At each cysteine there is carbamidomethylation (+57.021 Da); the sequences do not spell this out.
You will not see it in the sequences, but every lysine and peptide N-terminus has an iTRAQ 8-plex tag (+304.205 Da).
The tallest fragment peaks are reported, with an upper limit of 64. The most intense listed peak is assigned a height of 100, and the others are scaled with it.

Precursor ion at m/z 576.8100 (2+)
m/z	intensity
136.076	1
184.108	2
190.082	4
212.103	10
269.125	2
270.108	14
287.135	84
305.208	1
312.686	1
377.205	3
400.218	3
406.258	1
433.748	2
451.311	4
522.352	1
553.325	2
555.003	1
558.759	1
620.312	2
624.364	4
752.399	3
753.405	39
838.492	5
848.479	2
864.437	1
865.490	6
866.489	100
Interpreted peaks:
* 190.082 = y2
* 287.135 = y3
* 400.218 = y4
* 406.258 = b1
* 553.325 = b2
* 624.364 = b3
* 753.405 = b4
* 866.489 = b5
* 269.125 = y3-H2O
* 270.108 = y3-NH3
* 848.479 = b5-H2O
* 838.492 = a5
* 184.108 = int. PN-CO
* 212.103 = int. PN
Candidates:
- TFAEIPNG | 0.99
Error: -6.5 ppm
Share of listed intensity explained: 91%
Neutral mass: 1151.605 Da

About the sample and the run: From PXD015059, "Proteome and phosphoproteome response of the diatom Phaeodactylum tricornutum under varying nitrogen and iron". The sample is from Phaeodactylum tricornutum. The diatom Phaeodactylum tricornutum was grown under varying iron levels over a diel cycle, or under short-term nitrogen changes with different nitrogen sources. The proteome and phosphoproteome were profiled with iTRAQ labelling to find phosphorylation changes tied to nutrient status. The protease used was trypsin. Measurements were performed with LTQ Orbitrap Velos as the instrument.